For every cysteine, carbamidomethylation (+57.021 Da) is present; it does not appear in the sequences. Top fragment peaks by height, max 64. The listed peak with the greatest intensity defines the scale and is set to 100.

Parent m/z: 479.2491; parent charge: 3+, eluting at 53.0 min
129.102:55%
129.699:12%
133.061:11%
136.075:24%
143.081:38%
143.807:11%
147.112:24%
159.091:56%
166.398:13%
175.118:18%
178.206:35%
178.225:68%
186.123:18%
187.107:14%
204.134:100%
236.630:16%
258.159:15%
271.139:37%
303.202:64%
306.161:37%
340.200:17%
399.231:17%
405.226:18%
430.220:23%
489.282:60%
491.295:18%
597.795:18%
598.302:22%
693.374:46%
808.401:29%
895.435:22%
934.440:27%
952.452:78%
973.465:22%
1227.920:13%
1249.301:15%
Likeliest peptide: AAVK[+114.0429]GSDGFWVGK
Probability: 99%
Mods: a diglycine remnant of ubiquitin on K4; Share of listed intensity explained: 67%; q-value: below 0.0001; From protein: Ubiquitin carboxyl-terminal hydrolase 48 (USP48, Q86UV5); Residues: 584-596; Species: Homo sapiens; Observed mass: 1434.725 Da
Marked peaks: 129.102 (y1-H2O+), 143.081 (b2+), 147.112 (y1+), 159.091 (imm. W), 186.123 (y2-H2O+), 187.107 (y2-NH3+), 204.134 (y2+), 236.630 (y4-NH3++), 303.202 (y3+), 306.161 (b6-NH3++), 399.231 (internal VK[+114.0429]G), 489.282 (y4+), 597.795 (y10++), 598.302 (y10++ isotope), 693.374 (y6+), 808.401 (y7+), 895.435 (y8+), 934.440 (y9-H2O+), 952.452 (y9+)

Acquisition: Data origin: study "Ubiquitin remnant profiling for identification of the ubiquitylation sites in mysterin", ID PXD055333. In terms of species, the sample is from Homo sapiens. The sample: strain: HEK293T; material: cells; genotype: mysterin RING finger mutant (H4014N) overexpression; extract: K-ε-GG ubiquitin remnant peptide enrichment. Proteins were digested with trypsin. These are HCD spectra acquired on Orbitrap Fusion Lumos.